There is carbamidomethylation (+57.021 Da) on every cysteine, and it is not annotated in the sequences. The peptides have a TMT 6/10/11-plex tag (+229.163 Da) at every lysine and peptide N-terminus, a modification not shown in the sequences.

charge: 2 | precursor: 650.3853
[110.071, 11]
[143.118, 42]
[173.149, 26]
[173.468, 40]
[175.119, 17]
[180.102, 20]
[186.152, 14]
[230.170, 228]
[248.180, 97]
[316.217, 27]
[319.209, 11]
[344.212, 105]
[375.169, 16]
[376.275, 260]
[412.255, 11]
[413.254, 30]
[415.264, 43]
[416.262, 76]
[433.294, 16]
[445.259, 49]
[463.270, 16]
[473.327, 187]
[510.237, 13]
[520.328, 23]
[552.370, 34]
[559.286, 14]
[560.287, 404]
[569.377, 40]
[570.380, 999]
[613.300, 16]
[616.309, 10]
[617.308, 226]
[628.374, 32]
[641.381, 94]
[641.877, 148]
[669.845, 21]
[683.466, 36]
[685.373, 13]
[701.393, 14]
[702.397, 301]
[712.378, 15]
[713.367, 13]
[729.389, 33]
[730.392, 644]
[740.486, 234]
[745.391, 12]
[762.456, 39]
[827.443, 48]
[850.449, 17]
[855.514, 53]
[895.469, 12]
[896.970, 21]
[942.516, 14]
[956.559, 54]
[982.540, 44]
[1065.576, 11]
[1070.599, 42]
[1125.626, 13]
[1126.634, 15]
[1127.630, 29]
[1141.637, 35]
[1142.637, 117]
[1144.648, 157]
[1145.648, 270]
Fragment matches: 230.170: tag ion; 316.217: a1+; 344.212: b1+; 376.275: y1+; 445.259: b2+; 473.327: y2+; 552.370: y3-H2O+; 560.287: b3+; 570.380: y3+; 617.308: b4+; 641.381: parent-H2O++; 641.877: parent-NH3++; 683.466: y4+; 702.397: a5+; 712.378: b5-H2O+; 713.367: b5-NH3+; 730.392: b5+; 740.486: y5+; 827.443: b6+; 855.514: y6+; 956.559: y7+
Plausible peptides:
1. NTDGLPPK - 0.99
Modifications: only the fixed ones; Explained intensity: 73%; Bond coverage: 7 of 7; Precursor neutral mass: 1298.756 Da

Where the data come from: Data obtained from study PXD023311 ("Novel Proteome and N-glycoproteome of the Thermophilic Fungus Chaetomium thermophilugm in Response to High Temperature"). Organism of origin: Thermochaetoides thermophila. Conditions of this sample: strain: CGMCC 3.17990; material: mycelium; medium: CCM medium; time: 3 days growth; temperature: 30, 50 and 55 °C mixed in one TMT set; fraction: 18. Proteins were proteolysed with trypsin. Spectra were recorded on Q Exactive Plus using HCD fragmentation.